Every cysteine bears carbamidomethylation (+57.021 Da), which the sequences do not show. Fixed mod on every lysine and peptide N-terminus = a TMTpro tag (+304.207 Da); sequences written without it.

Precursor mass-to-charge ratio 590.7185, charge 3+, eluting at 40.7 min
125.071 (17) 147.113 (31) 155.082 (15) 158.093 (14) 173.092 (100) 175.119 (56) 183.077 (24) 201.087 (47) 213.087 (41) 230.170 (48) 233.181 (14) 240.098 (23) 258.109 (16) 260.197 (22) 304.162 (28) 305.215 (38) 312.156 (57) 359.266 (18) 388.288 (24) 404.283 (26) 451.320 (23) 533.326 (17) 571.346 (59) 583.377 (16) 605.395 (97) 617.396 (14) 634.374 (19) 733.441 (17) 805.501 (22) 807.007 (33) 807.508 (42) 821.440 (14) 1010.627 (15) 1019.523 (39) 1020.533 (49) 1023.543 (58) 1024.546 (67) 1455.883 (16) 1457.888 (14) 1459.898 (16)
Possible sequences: {"VETVKPGK": "99%"}
Modifications: only the fixed ones
Elemental formula: C62[13C]21H143N13[15N]6O21
Calculated mass: 1769.1233 Da
Precursor mass error: +5.9 ppm
Explained intensity: 19%
Backbone bonds with an ion: 6 of 7
Protein match: Nucleolar protein 8 (NOL8, Q76FK4)
Observed mass: 1769.134 Da
Residues the ladder does not order: P6-G7
Explained peaks: y3 at 605.395, cleaved tag at 305.215, b1 at 404.283, y1 at 451.320, b3 at 634.374, b2 at 533.326, b4 at 733.441, b5 2+ at 583.377

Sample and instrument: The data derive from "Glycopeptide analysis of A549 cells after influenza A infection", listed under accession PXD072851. Experimental condition: organism: Homo sapiens; influenza A virus; strain: A549; material: cells; fraction: F13. Proteins were proteolysed with trypsin. These are HCD spectra.